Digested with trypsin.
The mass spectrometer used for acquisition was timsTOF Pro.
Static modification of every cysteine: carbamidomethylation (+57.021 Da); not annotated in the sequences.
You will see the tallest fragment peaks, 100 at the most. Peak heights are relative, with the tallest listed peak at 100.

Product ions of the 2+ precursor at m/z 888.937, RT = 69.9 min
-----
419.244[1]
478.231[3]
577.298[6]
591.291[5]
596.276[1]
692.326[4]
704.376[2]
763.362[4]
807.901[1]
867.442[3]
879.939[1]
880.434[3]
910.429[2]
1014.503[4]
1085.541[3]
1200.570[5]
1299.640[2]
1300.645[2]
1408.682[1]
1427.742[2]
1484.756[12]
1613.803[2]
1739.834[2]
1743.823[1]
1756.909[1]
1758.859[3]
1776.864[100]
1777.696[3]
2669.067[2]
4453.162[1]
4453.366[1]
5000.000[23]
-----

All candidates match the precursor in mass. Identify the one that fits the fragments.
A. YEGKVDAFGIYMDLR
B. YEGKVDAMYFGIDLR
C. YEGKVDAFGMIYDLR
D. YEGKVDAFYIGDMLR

Candidate D, YEGKVDAFYIGDMLR. Ion matches (b and y): 13 for A, 11 for B, 13 for C and 16 for D.

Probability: 99%
Annotated peaks: 1776.864 -> prec; 1484.756 -> y(13); 577.298 -> b(5); 591.291 -> y(5); 1200.570 -> y(10); 692.326 -> b(6); 1014.503 -> y(8); 763.362 -> b(7); 867.442 -> y(7); 1085.541 -> y(9); 478.231 -> b(4); 880.434 -> prec-H2O 2+ M+1; 1300.645 -> y(11) M+1; 1427.742 -> y(12); 910.429 -> b(8); 704.376 -> y(6); 1613.803 -> y(14); 1299.640 -> y(11); 879.939 -> prec-H2O 2+; 419.244 -> y(3)